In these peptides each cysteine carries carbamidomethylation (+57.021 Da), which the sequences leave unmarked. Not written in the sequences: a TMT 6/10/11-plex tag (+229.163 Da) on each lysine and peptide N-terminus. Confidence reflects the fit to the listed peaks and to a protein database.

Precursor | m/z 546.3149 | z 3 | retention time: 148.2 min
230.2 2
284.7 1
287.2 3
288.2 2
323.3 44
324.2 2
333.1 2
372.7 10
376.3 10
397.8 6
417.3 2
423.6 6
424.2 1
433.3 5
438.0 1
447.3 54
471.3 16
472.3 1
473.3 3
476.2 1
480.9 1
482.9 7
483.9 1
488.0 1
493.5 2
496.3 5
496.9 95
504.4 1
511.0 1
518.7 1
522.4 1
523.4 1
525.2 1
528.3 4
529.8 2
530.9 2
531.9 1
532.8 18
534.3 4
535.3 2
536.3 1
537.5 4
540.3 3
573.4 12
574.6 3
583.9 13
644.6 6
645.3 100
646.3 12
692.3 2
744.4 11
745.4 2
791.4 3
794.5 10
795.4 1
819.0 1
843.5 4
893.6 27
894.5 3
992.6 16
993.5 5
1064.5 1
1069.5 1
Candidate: LQPPEVVPMELR (near certain)
Elemental formula: C71[13C]4H126N17[15N]O20S
Calculated monoisotopic mass: 1635.9221 Da
Matched intensity: 75%
Source protein: E3 ubiquitin-protein ligase TRIM11 (TRIM11, Q96F44)
Residues: 259-270
Observed mass: 1635.923 Da
Fragment annotation: y(5) = 645.3, b(7)(2+) = 496.9, b(6)(2+) = 447.3, y(5)(2+) = 323.3, b(6) = 893.6, b(2) = 471.3, b(7) = 992.6, y(10)(2+) = 583.9, y(5) M+1 = 646.3, y(6) = 744.4, y(6)(2+) = 372.7, b(5) = 794.5, b(7) M+1 = 993.5, y(7) = 843.5, b(6) M+1 = 894.5, y(6) M+1 = 745.4, b(2) M+1 = 472.3, b(5) M+1 = 795.4, y(9) = 1069.5

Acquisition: The sample was sourced from Homo sapiens. Conditions of this sample: run type: fraction series; strain: Jurkat; material: cells; health: T-cell acute lymphoblastic leukemia cell line; time: 4 hours; tmt channels: vehicle (DMSO) x3, ALV1 1 µM, ALV2 1 µM; fraction: 1. Proteolysis: trypsin. MS/MS on Orbitrap Fusion Lumos, fragmentation by CID. MS2 resolution: low (0.5 m/z tolerance).